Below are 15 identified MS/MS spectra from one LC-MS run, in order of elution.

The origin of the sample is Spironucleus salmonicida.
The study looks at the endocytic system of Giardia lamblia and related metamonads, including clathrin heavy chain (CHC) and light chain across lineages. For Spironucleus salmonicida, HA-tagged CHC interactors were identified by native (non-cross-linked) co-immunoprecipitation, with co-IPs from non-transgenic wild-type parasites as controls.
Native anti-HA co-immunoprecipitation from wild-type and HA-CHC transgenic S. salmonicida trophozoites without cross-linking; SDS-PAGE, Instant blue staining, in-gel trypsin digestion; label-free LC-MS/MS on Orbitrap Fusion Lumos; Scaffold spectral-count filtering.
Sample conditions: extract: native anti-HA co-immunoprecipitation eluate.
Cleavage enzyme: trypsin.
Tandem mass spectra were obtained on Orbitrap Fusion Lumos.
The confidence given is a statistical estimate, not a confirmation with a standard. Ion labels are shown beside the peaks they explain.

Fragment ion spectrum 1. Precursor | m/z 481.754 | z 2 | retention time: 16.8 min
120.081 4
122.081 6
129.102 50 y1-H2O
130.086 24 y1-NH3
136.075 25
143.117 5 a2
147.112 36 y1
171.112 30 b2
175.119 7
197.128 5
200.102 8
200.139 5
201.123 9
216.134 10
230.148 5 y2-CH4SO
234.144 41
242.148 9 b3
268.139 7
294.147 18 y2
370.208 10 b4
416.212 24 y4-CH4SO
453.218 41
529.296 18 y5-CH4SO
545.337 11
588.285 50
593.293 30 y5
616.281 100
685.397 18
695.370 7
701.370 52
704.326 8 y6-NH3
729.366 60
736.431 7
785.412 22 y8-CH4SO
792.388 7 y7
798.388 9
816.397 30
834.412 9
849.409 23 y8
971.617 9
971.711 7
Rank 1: LGAQIGEM[+15.9949]K
ID confidence: almost certain, 99%
Intensity explained: 37%
Backbone bonds with an ion: 6 of 8
Species: Spironucleus salmonicida
Measured neutral mass: 961.493 Da

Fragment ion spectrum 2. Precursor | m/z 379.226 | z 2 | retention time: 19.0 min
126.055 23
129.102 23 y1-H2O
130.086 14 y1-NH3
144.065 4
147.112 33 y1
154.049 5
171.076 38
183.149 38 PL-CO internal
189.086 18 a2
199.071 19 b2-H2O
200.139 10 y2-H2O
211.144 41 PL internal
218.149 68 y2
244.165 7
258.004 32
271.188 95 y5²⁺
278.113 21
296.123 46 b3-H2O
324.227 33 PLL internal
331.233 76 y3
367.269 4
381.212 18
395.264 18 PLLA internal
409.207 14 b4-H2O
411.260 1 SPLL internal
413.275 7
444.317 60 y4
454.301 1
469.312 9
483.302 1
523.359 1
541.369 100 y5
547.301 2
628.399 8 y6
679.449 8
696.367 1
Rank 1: ESPLLAK
ID confidence: almost certain, 99%
Intensity explained: 80%
Backbone bonds with an ion: 6 of 6
Measured neutral mass: 756.437 Da

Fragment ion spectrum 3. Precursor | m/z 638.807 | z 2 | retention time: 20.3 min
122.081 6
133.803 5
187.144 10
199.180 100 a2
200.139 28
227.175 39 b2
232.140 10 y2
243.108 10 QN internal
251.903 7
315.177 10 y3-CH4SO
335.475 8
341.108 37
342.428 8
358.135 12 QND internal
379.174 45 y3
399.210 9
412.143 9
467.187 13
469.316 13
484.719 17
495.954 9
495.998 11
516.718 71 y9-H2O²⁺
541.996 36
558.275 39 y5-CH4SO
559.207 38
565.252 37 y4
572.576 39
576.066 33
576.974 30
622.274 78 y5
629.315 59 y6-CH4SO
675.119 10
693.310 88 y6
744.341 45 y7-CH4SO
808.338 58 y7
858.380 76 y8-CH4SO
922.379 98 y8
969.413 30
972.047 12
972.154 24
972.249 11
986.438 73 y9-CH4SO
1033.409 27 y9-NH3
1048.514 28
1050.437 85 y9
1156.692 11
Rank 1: LIQNDAGWM[+15.9949]GR
ID confidence: almost certain, 99%
Intensity explained: 68%
Backbone bonds with an ion: 8 of 10
Species: Spironucleus salmonicida
Measured neutral mass: 1275.599 Da

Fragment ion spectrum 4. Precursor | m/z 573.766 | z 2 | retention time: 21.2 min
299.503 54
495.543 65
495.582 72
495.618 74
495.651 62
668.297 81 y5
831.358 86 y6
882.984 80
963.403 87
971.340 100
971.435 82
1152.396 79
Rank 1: ALMYYNESR
ID confidence: highly likely, 90%
Intensity explained: 18%
Backbone bonds with an ion: 2 of 8
Species: Spironucleus salmonicida
Measured neutral mass: 1145.517 Da

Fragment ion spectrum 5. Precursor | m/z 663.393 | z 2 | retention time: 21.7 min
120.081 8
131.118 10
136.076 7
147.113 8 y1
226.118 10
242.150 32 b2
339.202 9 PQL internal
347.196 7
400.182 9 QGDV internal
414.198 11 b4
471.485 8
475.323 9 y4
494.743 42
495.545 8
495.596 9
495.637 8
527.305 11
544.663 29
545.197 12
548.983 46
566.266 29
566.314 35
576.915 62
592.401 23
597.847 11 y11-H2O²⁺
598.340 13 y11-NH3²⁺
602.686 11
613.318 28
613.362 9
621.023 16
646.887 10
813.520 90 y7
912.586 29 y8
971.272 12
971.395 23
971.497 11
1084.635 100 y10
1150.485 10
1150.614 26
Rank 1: IQGDVPQLSIKK
ID confidence: highly likely, 90%
Intensity explained: 38%
Backbone bonds with an ion: 5 of 11
Species: Spironucleus salmonicida
Measured neutral mass: 1324.771 Da

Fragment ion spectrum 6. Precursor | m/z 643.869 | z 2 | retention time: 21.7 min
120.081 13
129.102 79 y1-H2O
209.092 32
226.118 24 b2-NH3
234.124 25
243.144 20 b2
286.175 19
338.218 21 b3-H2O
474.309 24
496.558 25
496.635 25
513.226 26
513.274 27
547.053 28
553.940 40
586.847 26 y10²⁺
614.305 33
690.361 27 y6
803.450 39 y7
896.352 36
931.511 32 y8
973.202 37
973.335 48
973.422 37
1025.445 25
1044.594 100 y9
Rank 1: NKLQIAETELK
ID confidence: almost certain, 99%
Intensity explained: 43%
Backbone bonds with an ion: 5 of 10
Species: Spironucleus salmonicida
Measured neutral mass: 1285.723 Da

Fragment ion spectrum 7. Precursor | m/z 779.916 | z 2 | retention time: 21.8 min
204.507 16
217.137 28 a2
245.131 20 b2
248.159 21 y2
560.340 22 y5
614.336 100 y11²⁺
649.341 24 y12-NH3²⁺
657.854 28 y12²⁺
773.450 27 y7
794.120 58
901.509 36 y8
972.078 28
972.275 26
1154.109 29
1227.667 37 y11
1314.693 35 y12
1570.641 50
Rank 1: IMSPTQQNVQAITK
ID confidence: highly likely, 90%
Intensity explained: 65%
Backbone bonds with an ion: 6 of 13
Species: Spironucleus salmonicida
Measured neutral mass: 1557.817 Da

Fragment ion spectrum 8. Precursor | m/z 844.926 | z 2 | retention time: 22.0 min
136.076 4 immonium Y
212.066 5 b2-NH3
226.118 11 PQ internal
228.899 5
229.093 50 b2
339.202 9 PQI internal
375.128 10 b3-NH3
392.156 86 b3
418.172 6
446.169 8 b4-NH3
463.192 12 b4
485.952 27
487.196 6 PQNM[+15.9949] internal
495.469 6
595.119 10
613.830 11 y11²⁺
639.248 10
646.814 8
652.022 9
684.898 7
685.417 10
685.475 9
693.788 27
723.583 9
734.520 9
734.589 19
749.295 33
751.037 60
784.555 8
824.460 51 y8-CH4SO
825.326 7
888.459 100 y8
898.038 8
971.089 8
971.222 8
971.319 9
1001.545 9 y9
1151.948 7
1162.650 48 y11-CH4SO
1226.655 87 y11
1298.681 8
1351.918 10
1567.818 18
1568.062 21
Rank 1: NNYAPQIPQNM[+15.9949]IAAK
ID confidence: highly likely, 90%
Intensity explained: 57%
Backbone bonds with an ion: 5 of 14
Measured neutral mass: 1687.837 Da

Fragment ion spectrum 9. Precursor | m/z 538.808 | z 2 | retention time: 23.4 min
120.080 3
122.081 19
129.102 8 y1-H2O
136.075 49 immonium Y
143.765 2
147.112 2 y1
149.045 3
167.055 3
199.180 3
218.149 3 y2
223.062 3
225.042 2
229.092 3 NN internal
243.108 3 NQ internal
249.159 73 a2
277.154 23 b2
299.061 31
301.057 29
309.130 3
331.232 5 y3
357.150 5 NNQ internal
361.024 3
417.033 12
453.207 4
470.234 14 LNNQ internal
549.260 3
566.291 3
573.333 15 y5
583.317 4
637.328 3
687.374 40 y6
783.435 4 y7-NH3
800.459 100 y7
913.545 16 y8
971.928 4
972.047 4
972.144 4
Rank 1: YLLNNQLAK
ID confidence: almost certain, 99%
Intensity explained: 72%
Backbone bonds with an ion: 7 of 8
Species: Spironucleus salmonicida
Measured neutral mass: 1075.601 Da

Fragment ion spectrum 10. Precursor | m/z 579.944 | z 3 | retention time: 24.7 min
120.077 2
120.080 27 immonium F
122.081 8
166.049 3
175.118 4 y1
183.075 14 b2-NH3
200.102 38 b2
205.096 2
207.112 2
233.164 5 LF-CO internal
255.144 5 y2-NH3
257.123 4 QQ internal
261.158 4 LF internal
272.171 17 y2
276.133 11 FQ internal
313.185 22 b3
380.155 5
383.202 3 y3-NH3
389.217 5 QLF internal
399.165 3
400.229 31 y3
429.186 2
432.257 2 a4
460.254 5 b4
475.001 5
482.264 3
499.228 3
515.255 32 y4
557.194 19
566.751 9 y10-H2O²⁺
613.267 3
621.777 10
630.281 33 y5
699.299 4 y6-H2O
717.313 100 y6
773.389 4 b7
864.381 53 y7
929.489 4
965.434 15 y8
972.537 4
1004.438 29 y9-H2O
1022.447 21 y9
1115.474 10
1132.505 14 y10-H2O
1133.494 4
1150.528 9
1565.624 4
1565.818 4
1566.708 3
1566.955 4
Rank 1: AQLFQQGTFSDDQPR
ID confidence: almost certain, 99%
Intensity explained: 82%
Backbone bonds with an ion: 12 of 14
Species: Spironucleus salmonicida
Measured neutral mass: 1736.810 Da

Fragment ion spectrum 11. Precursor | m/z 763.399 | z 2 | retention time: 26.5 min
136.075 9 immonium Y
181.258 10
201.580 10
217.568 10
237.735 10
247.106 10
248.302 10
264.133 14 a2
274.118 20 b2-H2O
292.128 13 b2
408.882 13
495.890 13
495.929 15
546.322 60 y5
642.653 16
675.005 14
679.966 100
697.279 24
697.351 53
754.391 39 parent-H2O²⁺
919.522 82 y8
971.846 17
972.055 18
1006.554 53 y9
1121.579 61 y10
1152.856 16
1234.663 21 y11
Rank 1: QYLDSPYITQGIK
ID confidence: highly likely, 90%
Intensity explained: 51%
Backbone bonds with an ion: 5 of 12
Species: Spironucleus salmonicida
Measured neutral mass: 1524.783 Da

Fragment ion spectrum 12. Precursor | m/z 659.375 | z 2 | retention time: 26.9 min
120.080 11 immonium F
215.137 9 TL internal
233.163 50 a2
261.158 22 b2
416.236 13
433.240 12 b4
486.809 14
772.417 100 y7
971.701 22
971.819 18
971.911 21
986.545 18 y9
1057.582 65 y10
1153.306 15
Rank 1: FIATLPANTEIK
ID confidence: highly likely, 90%
Intensity explained: 74%
Backbone bonds with an ion: 4 of 11
Species: Spironucleus salmonicida
Measured neutral mass: 1316.735 Da

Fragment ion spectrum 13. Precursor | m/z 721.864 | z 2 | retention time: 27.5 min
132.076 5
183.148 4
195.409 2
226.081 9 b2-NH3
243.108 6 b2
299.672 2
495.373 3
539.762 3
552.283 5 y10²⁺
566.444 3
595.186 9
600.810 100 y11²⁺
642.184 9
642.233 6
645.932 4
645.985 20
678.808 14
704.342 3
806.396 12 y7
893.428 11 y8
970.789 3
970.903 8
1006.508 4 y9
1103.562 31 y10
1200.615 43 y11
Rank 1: NQPPLSGAVMWSR
ID confidence: highly likely, 90%
Intensity explained: 69%
Backbone bonds with an ion: 5 of 12
Species: Spironucleus salmonicida
Measured neutral mass: 1441.713 Da

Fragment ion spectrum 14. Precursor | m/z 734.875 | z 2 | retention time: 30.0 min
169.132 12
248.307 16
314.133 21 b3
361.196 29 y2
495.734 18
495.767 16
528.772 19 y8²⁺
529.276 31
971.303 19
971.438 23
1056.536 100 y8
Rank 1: SEPVPQEIIDWR
ID confidence: highly likely, 90%
Intensity explained: 56%
Backbone bonds with an ion: 3 of 11
Species: Spironucleus salmonicida
Measured neutral mass: 1467.735 Da

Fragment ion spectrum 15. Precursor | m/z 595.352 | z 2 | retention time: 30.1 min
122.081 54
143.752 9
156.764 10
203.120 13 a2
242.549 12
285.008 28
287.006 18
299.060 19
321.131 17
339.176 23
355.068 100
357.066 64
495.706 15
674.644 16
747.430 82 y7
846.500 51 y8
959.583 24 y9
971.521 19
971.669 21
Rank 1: VMIVSTASLLR
ID confidence: highly likely, 90%
Intensity explained: 29%
Backbone bonds with an ion: 3 of 10
Measured neutral mass: 1188.689 Da